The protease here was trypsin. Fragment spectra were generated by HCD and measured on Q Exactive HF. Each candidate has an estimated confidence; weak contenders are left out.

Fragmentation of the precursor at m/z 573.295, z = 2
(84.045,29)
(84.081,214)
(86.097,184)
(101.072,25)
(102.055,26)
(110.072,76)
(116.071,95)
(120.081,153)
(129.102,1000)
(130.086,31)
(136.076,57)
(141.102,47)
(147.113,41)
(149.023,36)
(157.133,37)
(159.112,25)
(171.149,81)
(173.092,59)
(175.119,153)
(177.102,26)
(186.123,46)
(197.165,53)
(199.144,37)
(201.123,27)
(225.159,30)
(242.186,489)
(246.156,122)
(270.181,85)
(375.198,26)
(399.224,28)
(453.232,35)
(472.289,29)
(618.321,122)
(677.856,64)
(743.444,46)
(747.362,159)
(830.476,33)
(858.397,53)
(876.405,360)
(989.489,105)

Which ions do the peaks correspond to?
y(1)+ +R = 175.119, y(2)+ +A = 246.156, y(3)+ +E = 375.198, y(6)+ +GSV = 618.321, y(7)+ +E = 747.362, y(8)+ +E = 876.405, y(9)+ +L = 989.489, b(2)+ +(cam)-VL = 270.181, b(3)+ +E = 399.224, y(8)-H2O+ = 858.397, a(1)+ = 129.102, a(2)+ = 242.186, E-H2O immonium = 84.045, L/I immonium = 86.097, E immonium = 102.055

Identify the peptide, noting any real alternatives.
#1 (cam)-VLEEGSVEAR, 0.85